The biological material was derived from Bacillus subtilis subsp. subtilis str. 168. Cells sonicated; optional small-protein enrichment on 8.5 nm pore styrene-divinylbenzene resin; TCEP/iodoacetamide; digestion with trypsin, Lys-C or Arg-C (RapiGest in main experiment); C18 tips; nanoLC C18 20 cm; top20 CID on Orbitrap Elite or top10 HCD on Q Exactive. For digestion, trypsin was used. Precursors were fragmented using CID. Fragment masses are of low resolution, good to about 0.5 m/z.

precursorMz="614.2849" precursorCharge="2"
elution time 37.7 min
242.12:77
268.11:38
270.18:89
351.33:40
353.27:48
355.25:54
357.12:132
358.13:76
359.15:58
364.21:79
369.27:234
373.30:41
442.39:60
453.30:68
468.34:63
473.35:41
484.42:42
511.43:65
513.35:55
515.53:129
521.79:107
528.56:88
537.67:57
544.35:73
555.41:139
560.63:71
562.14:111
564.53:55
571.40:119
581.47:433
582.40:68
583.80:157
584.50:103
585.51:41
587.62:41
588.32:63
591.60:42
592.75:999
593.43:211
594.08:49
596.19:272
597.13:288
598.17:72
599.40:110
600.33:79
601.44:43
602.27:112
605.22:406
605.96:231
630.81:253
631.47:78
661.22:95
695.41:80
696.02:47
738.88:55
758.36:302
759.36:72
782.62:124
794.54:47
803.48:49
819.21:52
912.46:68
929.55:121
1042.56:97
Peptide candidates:
* GQLK(+43.01)C(+57.02)SFC(+57.02)GK (0.90)
Mods: carbamylation on K4, carbamidomethylation on C5 and carbamidomethylation on C8 | Theoretical neutral mass: 1226.5536 Da | Error: +1.3 ppm | Matched intensity: 19% | Backbone bonds with an ion: 5 of 9 | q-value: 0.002 | Protein: ATP-dependent Clp protease ATP-binding subunit ClpX (clpX, P50866) | Organism: Bacillus subtilis | Stretches of unproven order: G1-Q2, C5-S6, C8-K10
What each peak is: {"y3": 364.21, "y4": 511.43, "y6": 758.36, "y7": 929.55, "y8": 1042.56, "y8²⁺": 521.79, "y7-NH3": 912.46, "b4-NH3": 453.30, "a4": 442.39, "prec-H2O²⁺": 605.22, "y6 M+1": 759.36}